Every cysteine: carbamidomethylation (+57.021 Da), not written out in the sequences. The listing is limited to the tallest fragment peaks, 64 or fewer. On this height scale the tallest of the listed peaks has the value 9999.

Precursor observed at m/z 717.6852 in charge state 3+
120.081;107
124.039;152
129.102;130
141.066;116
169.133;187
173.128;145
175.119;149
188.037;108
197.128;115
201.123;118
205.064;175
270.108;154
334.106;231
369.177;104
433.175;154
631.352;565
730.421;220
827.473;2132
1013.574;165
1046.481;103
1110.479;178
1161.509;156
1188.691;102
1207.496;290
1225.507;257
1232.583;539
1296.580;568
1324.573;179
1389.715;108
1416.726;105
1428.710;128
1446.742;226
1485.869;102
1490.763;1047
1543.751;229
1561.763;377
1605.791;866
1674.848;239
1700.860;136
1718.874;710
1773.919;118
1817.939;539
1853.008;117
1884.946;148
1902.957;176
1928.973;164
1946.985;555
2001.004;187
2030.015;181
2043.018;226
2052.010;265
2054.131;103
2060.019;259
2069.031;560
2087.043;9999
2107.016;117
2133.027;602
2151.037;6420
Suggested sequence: no peptide assigned
Neutral mass: 2150.034 Da

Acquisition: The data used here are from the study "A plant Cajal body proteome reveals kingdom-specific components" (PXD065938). The biological material was derived from Nicotiana benthamiana. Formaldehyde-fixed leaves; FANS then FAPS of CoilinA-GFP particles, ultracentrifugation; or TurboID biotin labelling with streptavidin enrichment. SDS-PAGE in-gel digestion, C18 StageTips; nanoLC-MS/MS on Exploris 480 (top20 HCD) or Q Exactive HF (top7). Sample details: material: leaf nuclear fractions and isolated Cajal bodies; extract: fluorescence-activated sorted nuclei and particles, crosslink reversed; method: label-free, Orbitrap Exploris 480, top20 HCD; pooled peak list. Protease for the digest: trypsin. The software merged each recognised isotope cluster into one peak at charge 1.